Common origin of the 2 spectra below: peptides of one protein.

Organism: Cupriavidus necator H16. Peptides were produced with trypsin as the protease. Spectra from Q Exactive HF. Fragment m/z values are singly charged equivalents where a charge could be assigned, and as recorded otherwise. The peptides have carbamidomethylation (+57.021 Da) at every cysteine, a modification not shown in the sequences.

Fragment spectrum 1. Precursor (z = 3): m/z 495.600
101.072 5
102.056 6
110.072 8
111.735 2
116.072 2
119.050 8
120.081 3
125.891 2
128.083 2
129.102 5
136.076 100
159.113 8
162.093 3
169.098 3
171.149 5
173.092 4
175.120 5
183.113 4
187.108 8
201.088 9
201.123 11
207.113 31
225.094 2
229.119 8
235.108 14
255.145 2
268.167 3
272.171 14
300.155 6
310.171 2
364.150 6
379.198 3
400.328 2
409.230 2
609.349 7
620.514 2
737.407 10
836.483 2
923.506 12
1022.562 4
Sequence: YAEVVSVQLSHPR (0.99)
Annotation: 101.072: imm(Q), 102.056: imm(E), 110.072: imm(H), 136.076: imm(Y), 159.113: int. VS-CO, 169.098: int. VS-H2O, 173.092: int. AE-CO, 175.120: y1, 183.113: int. LS-H2O, 187.108: int. VS, 201.088: int. AE, 201.123: int. LS, 207.113: a2, 229.119: int. EV, 235.108: b2, 255.145: y2-NH3, 272.171: y2, 300.155: int. AEV, 364.150: b3, 409.230: y3, 609.349: y5, 737.407: y6, 836.483: y7, 923.506: y8, 1022.562: y9

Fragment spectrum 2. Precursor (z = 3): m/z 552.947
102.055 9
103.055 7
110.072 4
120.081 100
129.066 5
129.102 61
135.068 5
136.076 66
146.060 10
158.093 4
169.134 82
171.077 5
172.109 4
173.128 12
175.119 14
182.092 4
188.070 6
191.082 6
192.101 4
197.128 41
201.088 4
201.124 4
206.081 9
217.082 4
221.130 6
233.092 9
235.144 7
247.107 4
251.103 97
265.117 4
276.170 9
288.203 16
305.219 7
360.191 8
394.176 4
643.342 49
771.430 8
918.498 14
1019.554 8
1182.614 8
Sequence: DYPVYTFKPEELR (0.99)
Annotation: 102.055: imm(E), 120.081: imm(F), 136.076: imm(Y), 158.093: y1-NH3, 169.134: int. PV-CO, 175.119: y1, 197.128: int. PV, 247.107: int. YT-H2O, 251.103: a2, 265.117: int. YT, 276.170: int. FK, 288.203: y2, 360.191: int. YPV, 643.342: y5, 771.430: y6, 918.498: y7, 1019.554: y8, 1182.614: y9

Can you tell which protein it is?
Conserved hypothetical transmembrane protein (H16_B2538, Q0JY54).

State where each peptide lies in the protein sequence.
YAEVVSVQLSHPR (52-64), DYPVYTFKPEELR (147-159).

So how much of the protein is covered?
The protein has 184 residues and they cover 26 of them (14%).